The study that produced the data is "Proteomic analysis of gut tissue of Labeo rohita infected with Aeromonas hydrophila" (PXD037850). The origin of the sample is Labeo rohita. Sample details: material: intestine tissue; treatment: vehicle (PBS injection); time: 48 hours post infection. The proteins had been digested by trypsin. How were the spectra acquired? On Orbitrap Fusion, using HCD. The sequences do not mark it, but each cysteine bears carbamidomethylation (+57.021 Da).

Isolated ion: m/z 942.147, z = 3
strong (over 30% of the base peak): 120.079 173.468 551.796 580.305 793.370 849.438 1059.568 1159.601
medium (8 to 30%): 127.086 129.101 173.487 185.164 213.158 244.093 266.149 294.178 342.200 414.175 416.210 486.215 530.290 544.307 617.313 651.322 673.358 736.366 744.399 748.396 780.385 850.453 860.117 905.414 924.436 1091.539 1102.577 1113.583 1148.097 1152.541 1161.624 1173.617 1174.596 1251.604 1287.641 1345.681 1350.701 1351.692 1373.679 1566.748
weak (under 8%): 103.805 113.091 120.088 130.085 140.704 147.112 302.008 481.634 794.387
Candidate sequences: unassigned
Neutral mass: 2823.419 Da